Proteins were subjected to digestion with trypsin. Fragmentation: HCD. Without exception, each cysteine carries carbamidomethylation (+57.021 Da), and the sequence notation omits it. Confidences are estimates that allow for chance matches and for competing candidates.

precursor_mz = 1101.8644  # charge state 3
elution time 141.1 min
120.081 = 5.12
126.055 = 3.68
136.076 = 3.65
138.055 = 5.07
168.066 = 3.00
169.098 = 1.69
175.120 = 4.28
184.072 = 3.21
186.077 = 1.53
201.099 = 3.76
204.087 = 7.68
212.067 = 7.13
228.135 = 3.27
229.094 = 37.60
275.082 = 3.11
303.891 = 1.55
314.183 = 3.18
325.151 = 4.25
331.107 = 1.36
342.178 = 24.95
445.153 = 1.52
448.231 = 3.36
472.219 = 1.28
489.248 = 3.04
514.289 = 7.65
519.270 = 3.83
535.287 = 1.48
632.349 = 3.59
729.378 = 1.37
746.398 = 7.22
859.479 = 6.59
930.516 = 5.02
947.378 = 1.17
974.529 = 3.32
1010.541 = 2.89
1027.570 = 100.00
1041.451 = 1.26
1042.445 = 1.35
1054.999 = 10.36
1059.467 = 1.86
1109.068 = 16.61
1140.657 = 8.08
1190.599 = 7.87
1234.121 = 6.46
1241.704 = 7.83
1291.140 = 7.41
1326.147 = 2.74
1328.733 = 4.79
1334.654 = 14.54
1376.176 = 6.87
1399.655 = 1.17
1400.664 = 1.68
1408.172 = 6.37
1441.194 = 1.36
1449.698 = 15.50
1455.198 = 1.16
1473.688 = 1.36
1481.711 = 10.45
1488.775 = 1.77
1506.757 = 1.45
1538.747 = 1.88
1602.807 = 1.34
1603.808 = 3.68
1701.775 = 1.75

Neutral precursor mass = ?
The calculation (m/z − 1.00728) × 3 returns 3302.571 Da.

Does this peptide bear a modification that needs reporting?
Yes - oxidation on M5.

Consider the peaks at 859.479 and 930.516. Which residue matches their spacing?
The residue matching the gap of 71.037 is alanine (A), residue mass 71.037.

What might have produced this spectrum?
NNIFM(ox)SNSYPRDFVNCSTLPALNLASWR
Match confidence: near certain
Alternatives: nothing close

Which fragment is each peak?
120.081  imm(F)
136.076  imm(Y)
169.098  int. PA
175.120  y1
201.099  a2
212.067  b2-NH3
228.135  int. NI
229.094  b2
275.082  int. NC
314.183  a3
325.151  b3-NH3
342.178  b3
448.231  y3
472.219  b4-NH3
489.248  b4
514.289  y9 2+
519.270  y4
632.349  y5
746.398  y6
859.479  y7
930.516  y8
1010.541  y9-NH3
1027.570  y9
1109.068  y19 2+
1140.657  y10
1190.599  y20 2+
1234.121  y21 2+
1241.704  y11
1291.140  y22 2+
1326.147  y23-NH3 2+
1328.733  y12
1334.654  y23 2+
1376.176  y24-CH4SO 2+
1399.655  y24-NH3 2+
1408.172  y24 2+
1449.698  y25-CH4SO 2+
1481.711  y25 2+
1488.775  y13
1602.807  y14
1701.775  b14

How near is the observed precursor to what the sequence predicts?
From the calculated m/z, 1101.8606, an error of +3.4 ppm follows.

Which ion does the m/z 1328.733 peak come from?
m/z 1328.733 = y12; the last 12 residues (STLPALNLASWR), charge 1+.

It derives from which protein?
Myeloperoxidase (MPO, P05164), residues 715 to 742.